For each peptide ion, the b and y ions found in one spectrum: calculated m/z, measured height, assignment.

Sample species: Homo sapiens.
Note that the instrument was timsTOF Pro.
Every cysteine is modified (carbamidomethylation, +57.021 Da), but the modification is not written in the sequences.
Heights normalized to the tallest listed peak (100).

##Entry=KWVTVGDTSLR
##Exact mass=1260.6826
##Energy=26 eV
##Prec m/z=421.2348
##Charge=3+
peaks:
	peak 258.152 / 87 "b4^2"
	peak 288.203 / 61 "y2"
	peak 324.669 / 61 "y6^2"
	peak 375.235 / 42 "y3"
	peak 414.250 / 53 "b3"
	peak 474.261 / 18 "y9^2"
	peak 476.283 / 44 "y4"
	peak 515.298 / 55 "b4"
	peak 591.310 / 52 "y5"
	peak 648.331 / 100 "y6"
	peak 747.400 / 63 "y7"

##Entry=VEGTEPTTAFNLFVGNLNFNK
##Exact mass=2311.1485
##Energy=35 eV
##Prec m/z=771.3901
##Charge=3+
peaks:
	peak 229.118 / 18 "b2"
	peak 261.156 / 9 "y2"
	peak 286.140 / 20 "b3"
	peak 318.179 / 11 "y5^2"
	peak 375.201 / 27 "y6^2"
	peak 387.187 / 25 "b4"
	peak 408.224 / 37 "y3"
	peak 453.246 / 10 "y8^2"
	peak 516.230 / 68 "b5"
	peak 522.267 / 42 "y4"
	peak 526.780 / 4 "y9^2"
	peak 583.322 / 15 "y10^2"
	peak 613.283 / 14 "b6"
	peak 635.351 / 23 "y5"
	peak 714.330 / 10 "b7"
	peak 749.394 / 30 "y6"
	peak 749.396 / 39 "y13^2"
	peak 799.920 / 18 "y14^2"
	peak 806.416 / 100 "y7"
	peak 815.378 / 15 "b8"
	peak 886.415 / 44 "b9"
	peak 898.970 / 14 "y16^2"
	peak 905.484 / 74 "y8"
	peak 1033.484 / 20 "b10"
	peak 1042.526 / 12 "y19^2"
	peak 1052.552 / 56 "y9"
	peak 1107.047 / 14 "y20^2"
	peak 1147.527 / 25 "b11"
	peak 1165.636 / 14 "y10"
	peak 1260.611 / 12 "b12"
	peak 1279.679 / 6 "y11"

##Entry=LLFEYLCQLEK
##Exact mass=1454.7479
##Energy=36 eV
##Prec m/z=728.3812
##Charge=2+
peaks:
	peak 227.175 / 30 "b2"
	peak 276.155 / 41 "y2"
	peak 374.244 / 58 "b3"
	peak 389.239 / 59 "y3"
	peak 503.286 / 38 "b4"
	peak 517.298 / 41 "y4"
	peak 666.350 / 16 "b5"
	peak 677.329 / 74 "y5"
	peak 779.434 / 29 "b6"
	peak 790.413 / 100 "y6"
	peak 953.476 / 90 "y7"
	peak 1067.523 / 32 "b8"
	peak 1082.519 / 57 "y8"
	peak 1229.587 / 33 "y9"
	peak 1342.671 / 31 "y10"

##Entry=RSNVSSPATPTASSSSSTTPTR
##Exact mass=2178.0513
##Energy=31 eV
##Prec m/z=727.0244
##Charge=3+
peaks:
	peak 499.257 / 100 "b10^2"
	peak 541.260 / 79 "y11^2"
	peak 549.781 / 85 "b11^2"
	peak 575.315 / 67 "y5"
	peak 640.310 / 59 "y13^2"
	peak 715.847 / 46 "b15^2"
	peak 749.379 / 54 "y7"
	peak 774.879 / 54 "y16^2"
	peak 799.406 / 72 "b8"
	peak 836.411 / 46 "y8"
	peak 900.453 / 74 "b9"
	peak 1279.612 / 93 "y13"

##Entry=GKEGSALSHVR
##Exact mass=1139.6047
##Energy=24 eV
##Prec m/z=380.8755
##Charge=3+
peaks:
	peak 274.187 / 38 "y2"
	peak 411.246 / 85 "y3"
	peak 478.251 / 73 "y9^2"
	peak 498.278 / 99 "y4"
	peak 530.257 / 56 "b6"
	peak 611.362 / 100 "y5"
	peak 826.453 / 76 "y8"

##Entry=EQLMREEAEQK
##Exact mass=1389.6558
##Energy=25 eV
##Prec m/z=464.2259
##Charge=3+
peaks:
	peak 275.171 / 67 "y2"
	peak 404.214 / 38 "y3"
	peak 475.251 / 43 "y4"
	peak 502.233 / 74 "b4"
	peak 510.743 / 96 "y8^2"
	peak 567.285 / 100 "y9^2"
	peak 604.294 / 56 "y5"
	peak 631.314 / 49 "y10^2"
	peak 733.336 / 61 "y6"
	peak 987.456 / 37 "b8"

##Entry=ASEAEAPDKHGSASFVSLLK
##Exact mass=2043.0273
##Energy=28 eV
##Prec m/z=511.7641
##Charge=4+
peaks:
	peak 260.197 / 61 "y2"
	peak 288.119 / 69 "b3"
	peak 359.156 / 63 "b4"
	peak 373.281 / 28 "y3"
	peak 460.313 / 44 "y4"
	peak 488.199 / 67 "b5"
	peak 547.249 / 58 "b11^2"
	peak 559.381 / 21 "y5"
	peak 669.800 / 54 "b14^2"
	peak 694.880 / 100 "y13^2"
	peak 706.450 / 56 "y6"
	peak 743.407 / 57 "y14^2"
	peak 778.925 / 45 "y15^2"
	peak 793.482 / 37 "y7"
	peak 864.519 / 66 "y8"
	peak 878.965 / 33 "y17^2"
	peak 951.551 / 40 "y9"
	peak 1008.572 / 35 "y10"
	peak 1145.631 / 27 "y11"

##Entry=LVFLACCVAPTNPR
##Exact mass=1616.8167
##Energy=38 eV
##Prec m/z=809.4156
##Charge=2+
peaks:
	peak 213.160 / 13 "b2"
	peak 272.172 / 11 "y2"
	peak 360.228 / 37 "b3"
	peak 386.215 / 6 "y3"
	peak 473.312 / 31 "b4"
	peak 487.262 / 13 "y4"
	peak 544.349 / 11 "b5"
	peak 584.315 / 100 "y5"
	peak 655.352 / 55 "y6"
	peak 704.380 / 6 "b6"
	peak 754.421 / 39 "y7"
	peak 864.411 / 19 "b7"
	peak 914.451 / 27 "y8"
	peak 963.479 / 10 "b8"
	peak 1034.516 / 9 "b9"
	peak 1074.482 / 22 "y9"
	peak 1131.569 / 8 "b10"
	peak 1145.519 / 25 "y10"
	peak 1232.617 / 10 "b11"
	peak 1258.603 / 11 "y11"
	peak 1405.672 / 1 "y12"

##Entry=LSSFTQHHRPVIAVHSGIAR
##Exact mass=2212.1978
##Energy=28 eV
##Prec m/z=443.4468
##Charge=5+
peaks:
	peak 246.156 / 11 "y2"
	peak 320.680 / 31 "y6^2"
	peak 359.240 / 11 "y3"
	peak 370.214 / 10 "y7^2"
	peak 405.733 / 20 "y8^2"
	peak 416.262 / 67 "y4"
	peak 435.224 / 15 "b4"
	peak 462.275 / 5 "y9^2"
	peak 503.294 / 100 "y5"
	peak 560.335 / 3 "y11^2"
	peak 638.386 / 17 "y12^2"
	peak 640.353 / 97 "y6"
	peak 645.839 / 19 "b11^2"
	peak 664.330 / 10 "b6"
	peak 706.915 / 27 "y13^2"
	peak 739.421 / 21 "y7"
	peak 775.445 / 24 "y14^2"
	peak 810.458 / 17 "y8"
	peak 839.474 / 15 "y15^2"
	peak 889.998 / 15 "y16^2"
	peak 923.542 / 7 "y9"
	peak 938.448 / 8 "b8"
	peak 1022.611 / 9 "y10"
	peak 1050.564 / 8 "y19^2"
	peak 1119.663 / 15 "y11"

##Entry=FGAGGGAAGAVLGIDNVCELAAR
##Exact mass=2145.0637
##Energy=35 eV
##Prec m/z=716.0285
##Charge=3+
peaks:
	peak 276.134 / 50 "b3"
	peak 317.193 / 49 "y3"
	peak 333.156 / 100 "b4"
	peak 409.713 / 81 "y7^2"
	peak 447.199 / 48 "b6"
	peak 518.236 / 73 "b7"
	peak 559.320 / 46 "y5"
	peak 589.273 / 56 "b8"
	peak 646.294 / 60 "b9"
	peak 717.331 / 44 "b10"
	peak 719.350 / 76 "y6"
	peak 816.400 / 77 "b11"
	peak 818.419 / 55 "y7"
	peak 929.484 / 26 "b12"
	peak 932.462 / 49 "y8"
	peak 986.505 / 31 "b13"
	peak 1047.489 / 87 "y9"
	peak 1214.616 / 43 "b15"
	peak 1217.594 / 25 "y11"
	peak 1427.728 / 38 "b17"

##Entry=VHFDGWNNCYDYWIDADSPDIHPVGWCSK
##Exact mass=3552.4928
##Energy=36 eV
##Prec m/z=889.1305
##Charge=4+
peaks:
	peak 371.669 / 56 "b6^2"
	peak 384.203 / 37 "b3"
	peak 394.175 / 36 "y3"
	peak 417.202 / 22 "y7^2"
	peak 485.712 / 30 "b8^2"
	peak 485.732 / 28 "y8^2"
	peak 542.274 / 40 "y9^2"
	peak 556.251 / 26 "b5"
	peak 565.727 / 42 "b9^2"
	peak 637.276 / 43 "y5"
	peak 648.314 / 33 "y11^2"
	peak 691.830 / 35 "y12^2"
	peak 704.772 / 30 "b11^2"
	peak 736.345 / 46 "y6"
	peak 742.331 / 23 "b6"
	peak 749.343 / 11 "y13^2"
	peak 784.862 / 27 "y14^2"
	peak 786.304 / 53 "b12^2"
	peak 833.397 / 34 "y7"
	peak 842.375 / 83 "y15^2"
	peak 856.374 / 22 "b7"
	peak 879.344 / 34 "b13^2"
	peak 898.917 / 100 "y16^2"
	peak 970.417 / 17 "b8"
	peak 970.456 / 19 "y8"
	peak 991.957 / 55 "y17^2"
	peak 1130.447 / 4 "b9"
	peak 1131.002 / 44 "y19^2"
	peak 1293.511 / 28 "b10"
	peak 1295.620 / 27 "y11"
	peak 1349.570 / 31 "y22^2"
	peak 1409.585 / 20 "b23^2"
	peak 1571.601 / 12 "b12"